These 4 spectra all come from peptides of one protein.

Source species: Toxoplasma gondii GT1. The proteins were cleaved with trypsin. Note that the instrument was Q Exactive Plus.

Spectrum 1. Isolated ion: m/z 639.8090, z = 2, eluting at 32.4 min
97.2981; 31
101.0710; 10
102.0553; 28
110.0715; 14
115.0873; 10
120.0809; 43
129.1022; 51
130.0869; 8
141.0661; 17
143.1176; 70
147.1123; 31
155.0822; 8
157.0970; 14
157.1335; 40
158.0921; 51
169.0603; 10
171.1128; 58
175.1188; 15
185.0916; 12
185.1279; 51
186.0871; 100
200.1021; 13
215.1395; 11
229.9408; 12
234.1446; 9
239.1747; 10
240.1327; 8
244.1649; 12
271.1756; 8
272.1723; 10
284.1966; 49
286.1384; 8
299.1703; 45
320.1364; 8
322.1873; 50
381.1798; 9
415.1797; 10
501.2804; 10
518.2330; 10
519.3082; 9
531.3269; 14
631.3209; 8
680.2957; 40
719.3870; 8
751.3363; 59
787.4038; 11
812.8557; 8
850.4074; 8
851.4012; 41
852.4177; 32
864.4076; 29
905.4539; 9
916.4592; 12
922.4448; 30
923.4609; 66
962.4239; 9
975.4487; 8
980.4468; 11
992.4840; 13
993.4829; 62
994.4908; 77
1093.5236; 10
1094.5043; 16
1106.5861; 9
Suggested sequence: NALEGYLHSM[Oxidation]K
Posterior probability: 99%
Peak identities: 147.1123 (y1) | 381.1798 (y3) | 518.2330 (y4) | 631.3209 (y5) | 851.4012 (y7) | 980.4468 (y8) | 1093.5236 (y9) | 186.0871 (b2) | 299.1703 (b3) | 129.1022 (y1-H2O) | 130.0869 (y1-NH3) | 787.4038 (y7-CH4SO) | 962.4239 (y8-H2O) | 169.0603 (b2-NH3) | 158.0921 (a2) | 271.1756 (a3) | 102.0553 (immonium E) | 110.0715 (immonium H)
Probably co-isolated: GILAADESTGTIK (2+), giving 171.1128 (b2) | 284.1966 (b3) | 519.3082 (y5) | 850.4074 (y8) | 992.4840 (y10)

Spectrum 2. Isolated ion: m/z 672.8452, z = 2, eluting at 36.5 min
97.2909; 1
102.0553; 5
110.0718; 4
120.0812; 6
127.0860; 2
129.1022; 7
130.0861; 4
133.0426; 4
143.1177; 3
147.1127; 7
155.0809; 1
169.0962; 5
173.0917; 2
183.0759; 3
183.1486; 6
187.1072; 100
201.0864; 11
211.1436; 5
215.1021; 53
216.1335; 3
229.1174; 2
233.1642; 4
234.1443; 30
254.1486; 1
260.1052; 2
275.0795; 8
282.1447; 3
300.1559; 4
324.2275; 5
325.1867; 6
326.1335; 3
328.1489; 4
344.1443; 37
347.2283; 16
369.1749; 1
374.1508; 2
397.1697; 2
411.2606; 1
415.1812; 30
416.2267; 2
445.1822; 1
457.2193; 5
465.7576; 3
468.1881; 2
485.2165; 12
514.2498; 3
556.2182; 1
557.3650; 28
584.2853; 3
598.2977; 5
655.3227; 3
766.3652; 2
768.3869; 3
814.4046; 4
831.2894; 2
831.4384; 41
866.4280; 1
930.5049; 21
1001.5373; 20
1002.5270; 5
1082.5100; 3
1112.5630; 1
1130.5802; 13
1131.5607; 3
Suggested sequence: DVEAVC[Carbamidomethyl]NPIISK
Posterior probability: 99%
Peak identities: 147.1127 (y1) | 234.1443 (y2) | 347.2283 (y3) | 557.3650 (y5) | 831.4384 (y7) | 416.2267 (y7 2+) | 930.5049 (y8) | 465.7576 (y8 2+) | 1001.5373 (y9) | 1130.5802 (y10) | 215.1021 (b2) | 344.1443 (b3) | 415.1812 (b4) | 514.2498 (b5) | 129.1022 (y1-H2O) | 130.0861 (y1-NH3) | 216.1335 (y2-H2O) | 814.4046 (y7-NH3) | 326.1335 (b3-H2O) | 397.1697 (b4-H2O) | 187.1072 (a2) | 173.0917 (internal EA-CO) | 183.0759 (internal EA-H2O) | 183.1486 (internal PI-CO) | 201.0864 (internal EA) | 211.1436 (internal PI) | 229.1174 (internal VE) | 260.1052 (internal VC[Carbamidomethyl]) | 275.0795 (internal C[Carbamidomethyl]N) | 282.1447 (internal VEA-H2O) | 300.1559 (internal VEA) | 324.2275 (internal PII) | 325.1867 (internal NPI) | 374.1508 (internal VC[Carbamidomethyl]N) | 411.2606 (internal PIIS) | 445.1822 (internal AVC[Carbamidomethyl]N) | 485.2165 (internal C[Carbamidomethyl]NPI) | 102.0553 (immonium E) | 133.0426 (immonium C(cam))

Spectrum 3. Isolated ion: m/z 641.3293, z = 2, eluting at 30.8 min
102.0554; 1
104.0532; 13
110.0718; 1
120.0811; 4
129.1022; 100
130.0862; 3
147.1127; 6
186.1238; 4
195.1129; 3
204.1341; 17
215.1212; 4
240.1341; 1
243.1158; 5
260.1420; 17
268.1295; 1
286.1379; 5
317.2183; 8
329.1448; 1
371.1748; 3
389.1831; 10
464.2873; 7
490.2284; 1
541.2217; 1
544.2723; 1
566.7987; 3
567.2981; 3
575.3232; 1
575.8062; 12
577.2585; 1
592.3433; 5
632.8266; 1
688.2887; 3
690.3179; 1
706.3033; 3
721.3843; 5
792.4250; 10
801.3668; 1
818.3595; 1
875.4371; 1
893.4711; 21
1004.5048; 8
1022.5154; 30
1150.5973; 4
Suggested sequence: MKETAEQFLGK
Posterior probability: 99%
Peak identities: 147.1127 (y1) | 204.1341 (y2) | 317.2183 (y3) | 464.2873 (y4) | 592.3433 (y5) | 721.3843 (y6) | 792.4250 (y7) | 893.4711 (y8) | 1022.5154 (y9) | 1150.5973 (y10) | 575.8062 (y10 2+) | 260.1420 (b2) | 389.1831 (b3) | 490.2284 (b4) | 690.3179 (b6) | 818.3595 (b7) | 129.1022 (y1-H2O) | 130.0862 (y1-NH3) | 186.1238 (y2-H2O) | 575.3232 (y5-NH3) | 1004.5048 (y9-H2O) | 566.7987 (y10-H2O 2+) | 567.2981 (y10-NH3 2+) | 243.1158 (b2-NH3) | 371.1748 (b3-H2O) | 329.1448 (internal AEQ) | 102.0554 (immonium E) | 104.0532 (immonium M) | 120.0811 (immonium F)

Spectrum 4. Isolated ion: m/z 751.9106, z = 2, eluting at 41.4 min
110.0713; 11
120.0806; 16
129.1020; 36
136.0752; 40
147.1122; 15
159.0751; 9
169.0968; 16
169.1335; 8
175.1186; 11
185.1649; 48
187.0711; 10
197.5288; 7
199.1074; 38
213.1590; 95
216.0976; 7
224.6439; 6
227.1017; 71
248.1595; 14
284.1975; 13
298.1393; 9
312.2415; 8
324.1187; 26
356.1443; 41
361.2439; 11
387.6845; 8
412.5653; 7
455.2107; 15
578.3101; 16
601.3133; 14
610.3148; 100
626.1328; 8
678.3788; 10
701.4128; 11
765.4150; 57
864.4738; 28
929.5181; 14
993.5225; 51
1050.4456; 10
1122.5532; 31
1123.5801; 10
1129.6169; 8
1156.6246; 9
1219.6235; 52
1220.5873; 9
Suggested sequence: VLAPEEVSAM[Oxidation]VLTK
Posterior probability: 99%
Peak identities: 147.1122 (y1) | 248.1595 (y2) | 361.2439 (y3) | 678.3788 (y6) | 765.4150 (y7) | 864.4738 (y8) | 993.5225 (y9) | 1122.5532 (y10) | 1219.6235 (y11) | 610.3148 (y11 2+) | 213.1590 (b2) | 284.1975 (b3) | 129.1020 (y1-H2O) | 701.4128 (y7-CH4SO) | 578.3101 (y11-CH4SO 2+) | 601.3133 (y11-H2O 2+) | 185.1649 (a2) | 159.0751 (internal SA) | 169.0968 (internal AP) | 199.1074 (internal PE-CO) | 227.1017 (internal PE) | 298.1393 (internal APE) | 356.1443 (internal PEE) | 455.2107 (internal PEEV)

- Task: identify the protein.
  Chaperonin protein BiP (TGGT1_311720, A0A125YJG4).

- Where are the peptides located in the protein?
  VLAPEEVSAMVLTK (148-161), MKETAEQFLGK (162-172), NALEGYLHSMK (570-580), DVEAVCNPIISK (629-640).

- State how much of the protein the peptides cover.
  7% (48 of 668 residues).